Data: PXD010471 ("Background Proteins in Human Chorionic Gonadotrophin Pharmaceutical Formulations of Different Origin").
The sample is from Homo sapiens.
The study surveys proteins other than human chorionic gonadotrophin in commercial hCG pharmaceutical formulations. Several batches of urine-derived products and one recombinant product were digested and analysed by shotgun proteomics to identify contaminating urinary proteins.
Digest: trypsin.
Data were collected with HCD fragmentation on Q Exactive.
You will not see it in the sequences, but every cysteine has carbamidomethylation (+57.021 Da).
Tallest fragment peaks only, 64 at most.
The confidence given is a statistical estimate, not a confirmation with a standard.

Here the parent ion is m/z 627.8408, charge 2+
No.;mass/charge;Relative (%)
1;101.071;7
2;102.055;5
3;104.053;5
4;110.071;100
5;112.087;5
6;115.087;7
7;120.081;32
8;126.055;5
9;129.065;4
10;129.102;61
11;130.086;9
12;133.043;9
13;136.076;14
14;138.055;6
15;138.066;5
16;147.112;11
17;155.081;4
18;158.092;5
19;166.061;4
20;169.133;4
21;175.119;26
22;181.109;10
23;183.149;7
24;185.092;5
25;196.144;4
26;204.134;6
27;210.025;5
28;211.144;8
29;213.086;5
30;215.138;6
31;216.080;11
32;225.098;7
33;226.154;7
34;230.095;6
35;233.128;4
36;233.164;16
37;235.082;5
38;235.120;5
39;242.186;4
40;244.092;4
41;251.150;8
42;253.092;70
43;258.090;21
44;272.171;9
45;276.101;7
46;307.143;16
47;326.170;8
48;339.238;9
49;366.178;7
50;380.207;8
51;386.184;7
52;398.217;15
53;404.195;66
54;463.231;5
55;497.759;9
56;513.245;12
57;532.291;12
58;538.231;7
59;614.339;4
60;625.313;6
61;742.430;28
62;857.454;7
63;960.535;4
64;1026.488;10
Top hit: FLHDPIKPCK 0.99
Mods: only the fixed ones
Calculated mass: 1253.6591 Da
Bond coverage: 7 of 9
Protein's organism: Homo sapiens
Residues the ladder does not order: F1-L2, P5-I6
Ion assignments:
imm H	110.071
int HD	253.092
y3	404.195
y1-H2O	129.102
imm F	120.081
y6	742.430
int PC	258.090
a2	233.164
y2	307.143
b3	398.217
y4	532.291
b4	513.245
y1	147.112
y8++	497.759
int PIK	339.238
imm C(cam)	133.043
y1-NH3	130.086
int DPI	326.170
b3-H2O	380.207
int PI	211.144
int LH	251.150
int HD-CO	225.098
y3-H2O	386.184
y7	857.454
int PI-CO	183.149
int KP	226.154
int LHD	366.178
int PC-CO	230.095
int DP	213.086
int LHDP	463.231
int DP-CO	185.092
int IK	242.186